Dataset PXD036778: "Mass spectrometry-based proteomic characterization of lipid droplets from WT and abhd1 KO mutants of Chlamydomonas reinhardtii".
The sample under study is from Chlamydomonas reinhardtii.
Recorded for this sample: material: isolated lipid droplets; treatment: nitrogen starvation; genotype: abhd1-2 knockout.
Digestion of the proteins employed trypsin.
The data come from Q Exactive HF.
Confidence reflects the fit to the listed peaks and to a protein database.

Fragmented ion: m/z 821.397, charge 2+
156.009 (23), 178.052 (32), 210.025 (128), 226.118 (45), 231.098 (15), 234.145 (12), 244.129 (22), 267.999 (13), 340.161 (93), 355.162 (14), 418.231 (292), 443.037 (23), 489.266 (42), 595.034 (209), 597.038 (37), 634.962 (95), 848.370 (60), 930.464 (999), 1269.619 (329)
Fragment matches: y2 at 234.15, y4 at 418.23, y5 at 489.27, y9 at 930.46, y12 at 1269.62, b3 at 244.13, b3-H2O at 226.12, b4-H2O at 355.16, int. TE at 231.10, int. PNQ at 340.16
Best candidate: AATEPNQPGTWAPSSK (prob. 90%)
Modifications: none
Theoretical neutral mass: 1640.7794 Da
Explained intensity: 75%
Bond coverage: 6 of 15
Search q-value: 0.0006
Protein match: Phospholipid scramblase (CHLRE_03g186350v5, A0A2K3DY16)
Residues: 327-342
Neutral mass: 1640.779 Da
Order not fixed by the main ion series: A1-T3, P5-Q7, P8-W11, P13-S14, S15-K16